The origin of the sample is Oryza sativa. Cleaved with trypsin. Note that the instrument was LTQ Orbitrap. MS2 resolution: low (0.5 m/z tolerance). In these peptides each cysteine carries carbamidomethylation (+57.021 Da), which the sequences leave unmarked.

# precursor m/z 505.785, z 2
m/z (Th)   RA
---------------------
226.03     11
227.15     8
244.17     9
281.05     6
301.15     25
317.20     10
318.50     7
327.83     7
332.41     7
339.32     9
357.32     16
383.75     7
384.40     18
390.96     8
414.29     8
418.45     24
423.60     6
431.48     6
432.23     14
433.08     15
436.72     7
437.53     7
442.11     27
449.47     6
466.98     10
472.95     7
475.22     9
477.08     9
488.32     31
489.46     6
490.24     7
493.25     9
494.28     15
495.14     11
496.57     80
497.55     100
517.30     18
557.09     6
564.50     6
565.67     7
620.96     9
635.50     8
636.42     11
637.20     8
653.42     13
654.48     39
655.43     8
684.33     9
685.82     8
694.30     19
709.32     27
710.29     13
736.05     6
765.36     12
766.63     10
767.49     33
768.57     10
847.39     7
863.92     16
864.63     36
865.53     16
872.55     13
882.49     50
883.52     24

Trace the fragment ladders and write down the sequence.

With m/z 505.785 and charge 2+, the precursor has a neutral mass of 1009.555 Da.

From a start of water plus a proton (19.018), the y ions read from the C-terminal end:
y? 317.20: +298.18 = an unread stretch
y? 517.30: +200.10 = possibly A + E, or L/I + S, or T + V
y? 654.48: +137.18 = H
y? 767.49: +113.01 = L/I
y? 882.49: +115.00 = D
Last y -> MH+ (whole peptide): 128.07 = K/Q

b fragments, read from the N-terminus, starting with one proton (1.007):
b2 244.17: +243.16 = possibly D + K/Q, or E + N, or G + W, or R + S
b3 357.32: +113.15 = L/I
b4 494.28: +136.96 = H
b6 694.30: +200.02 = possibly A + E, or L/I + S, or T + V
b7 765.36: +71.06 = A
b8 864.63: +99.27 = V
Difference between MH+ less water and the last b ion: 127.92 = K/Q

From these steps alone: (K/Q)DLH<gap 200.02>AV(K/Q). Read L as L or I.

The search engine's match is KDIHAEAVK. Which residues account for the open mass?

Gap 200.02 -> AE (200.080)
Peptide mass: 1009.556 Da (calculated).

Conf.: 0.99
Peak identities:
317.20,y3
517.30,y5
654.48,y6
327.83,y6(2+)
767.49,y7
384.40,y7(2+)
882.49,y8
244.17,b2
357.32,b3
494.28,b4
694.30,b6
765.36,b7
864.63,b8
226.03,b2-18
339.32,b3-18
847.39,b8-17
496.57,precursor-18(2+)
655.43,y6 iso1
768.57,y7 iso1
865.53,b8 iso1
883.52,y8 iso1